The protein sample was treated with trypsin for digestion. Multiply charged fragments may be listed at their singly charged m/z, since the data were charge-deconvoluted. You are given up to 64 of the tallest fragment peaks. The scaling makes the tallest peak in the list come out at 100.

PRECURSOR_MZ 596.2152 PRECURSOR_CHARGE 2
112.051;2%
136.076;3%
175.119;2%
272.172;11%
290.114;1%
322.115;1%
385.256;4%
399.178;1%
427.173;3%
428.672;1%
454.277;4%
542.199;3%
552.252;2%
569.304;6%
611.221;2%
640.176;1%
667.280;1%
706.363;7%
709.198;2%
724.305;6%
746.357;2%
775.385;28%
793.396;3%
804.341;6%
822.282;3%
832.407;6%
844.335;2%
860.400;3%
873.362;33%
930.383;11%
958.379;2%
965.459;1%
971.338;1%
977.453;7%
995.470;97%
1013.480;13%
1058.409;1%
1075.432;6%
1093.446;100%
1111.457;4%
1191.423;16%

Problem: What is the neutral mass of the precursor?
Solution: Computed: 1190.416 Da. Method: (m/z − 1.00728) × 2.

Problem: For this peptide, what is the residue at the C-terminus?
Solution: Arginine [R].

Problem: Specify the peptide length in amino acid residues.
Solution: It contains 9 residues.

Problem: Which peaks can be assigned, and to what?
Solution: 136.076: immonium Y, 175.119: y1, 272.172: y2, 290.114: b3-98, 385.256: y3, 427.173: b4-98, 454.277: y4-98, 542.199: b5-98, 552.252: y4, 569.304: y5-98, 640.176: b5, 667.280: y5, 706.363: y6-98, 709.198: b6-98, 804.341: y6, 822.282: b7-98, 873.362: y7-98, 930.383: y8-98, 971.338: y7, 1191.423: p

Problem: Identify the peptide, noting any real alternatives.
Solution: YGS[Phospho]HDS[Phospho]LPR - confident, 99%

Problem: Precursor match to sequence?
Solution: Theoretical m/z 596.2152; mass error 0.0 ppm.